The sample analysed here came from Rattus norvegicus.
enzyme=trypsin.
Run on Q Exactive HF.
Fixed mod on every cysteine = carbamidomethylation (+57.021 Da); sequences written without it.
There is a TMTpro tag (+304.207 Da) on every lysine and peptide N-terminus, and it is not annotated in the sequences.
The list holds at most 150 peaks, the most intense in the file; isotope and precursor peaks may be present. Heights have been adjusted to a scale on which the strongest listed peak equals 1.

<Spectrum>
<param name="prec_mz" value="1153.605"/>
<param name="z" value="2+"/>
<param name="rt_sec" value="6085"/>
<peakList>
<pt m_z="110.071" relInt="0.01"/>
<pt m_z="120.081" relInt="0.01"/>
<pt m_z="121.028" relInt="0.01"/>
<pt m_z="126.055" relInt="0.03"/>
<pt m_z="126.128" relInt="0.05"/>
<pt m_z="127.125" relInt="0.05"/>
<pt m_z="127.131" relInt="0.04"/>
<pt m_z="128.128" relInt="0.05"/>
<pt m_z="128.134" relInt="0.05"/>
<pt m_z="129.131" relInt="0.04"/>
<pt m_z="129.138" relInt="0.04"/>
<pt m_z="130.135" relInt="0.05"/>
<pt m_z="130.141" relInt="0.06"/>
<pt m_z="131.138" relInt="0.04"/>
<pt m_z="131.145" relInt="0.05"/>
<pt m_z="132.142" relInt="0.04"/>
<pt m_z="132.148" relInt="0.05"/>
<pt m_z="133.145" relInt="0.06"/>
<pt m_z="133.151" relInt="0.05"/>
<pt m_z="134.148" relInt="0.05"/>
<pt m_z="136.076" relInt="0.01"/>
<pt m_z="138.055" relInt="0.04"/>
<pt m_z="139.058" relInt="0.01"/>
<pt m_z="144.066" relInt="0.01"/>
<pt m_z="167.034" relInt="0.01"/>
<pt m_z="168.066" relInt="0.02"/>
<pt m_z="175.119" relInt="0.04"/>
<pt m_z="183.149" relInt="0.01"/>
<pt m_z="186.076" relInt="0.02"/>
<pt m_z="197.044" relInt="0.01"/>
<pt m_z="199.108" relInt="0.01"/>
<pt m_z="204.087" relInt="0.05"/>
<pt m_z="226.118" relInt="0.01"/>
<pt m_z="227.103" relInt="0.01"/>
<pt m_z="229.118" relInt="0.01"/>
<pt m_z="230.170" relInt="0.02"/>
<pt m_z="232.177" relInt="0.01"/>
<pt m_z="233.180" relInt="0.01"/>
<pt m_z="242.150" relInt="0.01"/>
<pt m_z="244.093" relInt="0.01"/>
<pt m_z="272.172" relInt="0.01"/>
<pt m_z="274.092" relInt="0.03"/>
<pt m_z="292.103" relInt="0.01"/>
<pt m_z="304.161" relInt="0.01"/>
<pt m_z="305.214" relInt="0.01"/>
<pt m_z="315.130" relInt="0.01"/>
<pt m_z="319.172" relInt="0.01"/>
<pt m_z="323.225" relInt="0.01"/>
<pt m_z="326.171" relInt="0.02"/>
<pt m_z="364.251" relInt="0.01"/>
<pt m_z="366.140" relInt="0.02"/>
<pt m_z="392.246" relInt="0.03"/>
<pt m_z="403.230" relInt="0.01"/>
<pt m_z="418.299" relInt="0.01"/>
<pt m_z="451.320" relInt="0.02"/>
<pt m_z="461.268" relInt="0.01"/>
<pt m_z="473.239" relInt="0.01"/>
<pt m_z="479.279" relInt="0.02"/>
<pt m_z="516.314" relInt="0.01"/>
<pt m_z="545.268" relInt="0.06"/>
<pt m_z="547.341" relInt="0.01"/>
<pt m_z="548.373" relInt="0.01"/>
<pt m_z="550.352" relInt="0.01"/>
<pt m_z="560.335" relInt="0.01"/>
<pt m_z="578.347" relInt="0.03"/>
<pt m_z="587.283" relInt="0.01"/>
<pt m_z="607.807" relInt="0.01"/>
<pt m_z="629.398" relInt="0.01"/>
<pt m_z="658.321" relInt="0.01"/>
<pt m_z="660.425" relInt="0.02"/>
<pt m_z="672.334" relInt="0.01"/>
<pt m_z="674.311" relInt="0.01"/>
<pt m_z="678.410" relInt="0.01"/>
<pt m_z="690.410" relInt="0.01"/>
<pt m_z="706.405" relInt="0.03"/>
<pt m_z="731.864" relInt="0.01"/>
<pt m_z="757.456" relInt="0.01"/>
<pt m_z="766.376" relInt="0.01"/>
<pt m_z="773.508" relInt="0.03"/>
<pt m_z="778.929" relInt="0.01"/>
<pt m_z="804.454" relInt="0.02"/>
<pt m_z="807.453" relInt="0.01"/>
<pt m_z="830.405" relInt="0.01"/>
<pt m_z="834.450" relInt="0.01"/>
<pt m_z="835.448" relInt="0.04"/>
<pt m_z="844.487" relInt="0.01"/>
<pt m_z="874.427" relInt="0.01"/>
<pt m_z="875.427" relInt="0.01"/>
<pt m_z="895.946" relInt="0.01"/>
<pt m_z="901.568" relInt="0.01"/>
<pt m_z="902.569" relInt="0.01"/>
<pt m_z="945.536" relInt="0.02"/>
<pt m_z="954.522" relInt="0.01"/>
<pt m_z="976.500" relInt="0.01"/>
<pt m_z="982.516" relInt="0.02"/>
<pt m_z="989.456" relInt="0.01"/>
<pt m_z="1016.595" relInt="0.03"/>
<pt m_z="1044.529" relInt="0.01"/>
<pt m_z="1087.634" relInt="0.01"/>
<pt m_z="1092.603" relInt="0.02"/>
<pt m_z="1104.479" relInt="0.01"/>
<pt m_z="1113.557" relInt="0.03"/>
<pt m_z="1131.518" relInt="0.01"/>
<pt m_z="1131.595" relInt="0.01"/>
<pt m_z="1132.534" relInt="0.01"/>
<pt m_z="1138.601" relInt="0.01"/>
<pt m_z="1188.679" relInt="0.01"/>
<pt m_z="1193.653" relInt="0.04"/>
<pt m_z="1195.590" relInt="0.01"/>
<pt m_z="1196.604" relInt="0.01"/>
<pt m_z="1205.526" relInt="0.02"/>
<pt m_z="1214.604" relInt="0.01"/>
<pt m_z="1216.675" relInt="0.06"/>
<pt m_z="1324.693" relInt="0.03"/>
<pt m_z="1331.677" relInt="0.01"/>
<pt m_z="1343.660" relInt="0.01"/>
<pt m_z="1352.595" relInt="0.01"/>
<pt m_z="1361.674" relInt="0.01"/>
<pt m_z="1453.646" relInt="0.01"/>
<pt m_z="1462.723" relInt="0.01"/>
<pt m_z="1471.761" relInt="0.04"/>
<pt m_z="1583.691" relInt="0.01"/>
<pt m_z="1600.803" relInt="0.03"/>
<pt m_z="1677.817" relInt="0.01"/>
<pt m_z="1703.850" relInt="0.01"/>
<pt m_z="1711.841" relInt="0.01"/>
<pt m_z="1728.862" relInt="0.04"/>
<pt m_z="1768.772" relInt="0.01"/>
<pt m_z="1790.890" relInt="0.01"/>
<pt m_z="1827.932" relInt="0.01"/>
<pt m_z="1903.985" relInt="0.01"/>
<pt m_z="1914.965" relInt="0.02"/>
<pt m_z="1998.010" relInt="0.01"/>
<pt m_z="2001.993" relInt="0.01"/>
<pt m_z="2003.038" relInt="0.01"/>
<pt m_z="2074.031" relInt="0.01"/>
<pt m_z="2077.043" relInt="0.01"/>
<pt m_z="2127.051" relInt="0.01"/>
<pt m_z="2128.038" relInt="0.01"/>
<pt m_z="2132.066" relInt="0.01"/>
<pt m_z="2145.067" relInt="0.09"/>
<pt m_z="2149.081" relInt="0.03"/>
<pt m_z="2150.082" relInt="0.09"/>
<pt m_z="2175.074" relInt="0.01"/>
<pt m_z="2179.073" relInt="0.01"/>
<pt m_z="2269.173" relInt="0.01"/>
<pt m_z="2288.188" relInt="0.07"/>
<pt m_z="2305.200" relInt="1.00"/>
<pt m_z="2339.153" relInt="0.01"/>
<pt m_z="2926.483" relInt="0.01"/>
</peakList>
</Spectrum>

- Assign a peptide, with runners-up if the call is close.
  SSVQEFMTFTSQLIVER (0.99)

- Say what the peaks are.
  120.081 imm(F), 126.128 reporter ion, 127.125 reporter ion, 127.131 reporter ion, 128.128 reporter ion, 128.134 reporter ion, 129.131 reporter ion, 129.138 reporter ion, 130.135 reporter ion, 130.141 reporter ion, 131.138 reporter ion, 131.145 reporter ion, 132.142 reporter ion, 132.148 reporter ion, 133.145 reporter ion, 133.151 reporter ion, 134.148 reporter ion, 175.119 y1, 304.161 y2, 305.214 cleaved tag, 364.251 a1, 392.246 b1, 403.230 y3, 461.268 b2-H2O, 479.279 b2, 516.314 y4, 550.352 a3, 560.335 b3-H2O, 578.347 b3, 629.398 y5, 678.410 a4, 706.405 b4, 757.456 y6, 807.453 a5, 835.448 b5, 844.487 y7, 945.536 y8, 954.522 a6, 982.516 b6, 1092.603 y9, 1113.557 b7, 1193.653 y10, 1214.604 b8, 1324.693 y11, 1343.660 b9-H2O, 1361.674 b9, 1462.723 b10, 1471.761 y12, 1600.803 y13, 1677.817 b12, 1711.841 y14-NH3, 1728.862 y14, 1790.890 b13, 1827.932 y15, 1903.985 b14, 1914.965 y16, 2003.038 b15

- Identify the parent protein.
  Synaptobrevin homolog YKT6 (Ykt6, Q5EGY4), residues 34 to 50.

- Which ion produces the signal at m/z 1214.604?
  Ion b8 is the peak at m/z 1214.604: the first 8 residues (SSVQEFMT), charge 1+.

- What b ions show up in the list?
  b1, b2, b3, b4, b5, b6, b7, b8, b9, b10, b12, b13, b14 and b15.